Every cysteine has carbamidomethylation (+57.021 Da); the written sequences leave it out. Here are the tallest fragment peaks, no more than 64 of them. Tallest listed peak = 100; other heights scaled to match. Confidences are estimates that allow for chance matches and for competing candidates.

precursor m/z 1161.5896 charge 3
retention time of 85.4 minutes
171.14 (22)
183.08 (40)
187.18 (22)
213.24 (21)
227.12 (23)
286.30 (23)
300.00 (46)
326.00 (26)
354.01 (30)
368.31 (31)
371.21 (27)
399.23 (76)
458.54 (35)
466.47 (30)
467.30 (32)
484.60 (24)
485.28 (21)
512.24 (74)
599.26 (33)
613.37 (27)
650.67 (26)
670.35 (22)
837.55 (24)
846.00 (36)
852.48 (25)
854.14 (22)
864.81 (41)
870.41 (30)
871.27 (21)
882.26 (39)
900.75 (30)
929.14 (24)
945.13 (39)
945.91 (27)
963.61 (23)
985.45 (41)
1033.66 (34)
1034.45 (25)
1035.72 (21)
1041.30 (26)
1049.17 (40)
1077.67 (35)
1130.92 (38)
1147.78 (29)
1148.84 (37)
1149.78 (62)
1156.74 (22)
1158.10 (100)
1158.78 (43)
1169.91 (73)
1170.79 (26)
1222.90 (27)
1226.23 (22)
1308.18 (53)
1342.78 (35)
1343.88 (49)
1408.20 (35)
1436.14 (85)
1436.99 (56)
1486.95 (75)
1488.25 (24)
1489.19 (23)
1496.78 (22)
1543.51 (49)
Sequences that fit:
1) LGEVLTGEAGIEPGIHALMVYNANPVSNSTETAK	0.90
Formula: C151H244N40O52S
Calculated mass: 3481.7399 Da
Error: +2.0 ppm
Share of listed intensity explained: 27%
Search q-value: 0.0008
Observed mass: 3481.747 Da
Residues the ladder does not order: L1-G2, G10-M19, V20-A23, P25-V26, S27-K34
Labelled peaks: 171.14: b2+; 300.00: b3+; 371.21: a4+; 399.23: b4+; 512.24: b5+; 613.37: b6+; 670.35: b7+; 837.55: y8+; 852.48: b9-H2O+; 870.41: b9+; 871.27: b9+ 13C; 945.13: b19++; 1033.66: y10+; 1147.78: y11+; 1342.78: y26++; 1436.14: y28++

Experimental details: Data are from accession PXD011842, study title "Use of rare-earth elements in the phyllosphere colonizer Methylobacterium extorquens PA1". organism=Methylorubrum extorquens PA1. The proteins underwent trypsin digestion. Fragmentation: HCD; instrument: Orbitrap Fusion. The fragment scans are low resolution (about ±0.5 m/z).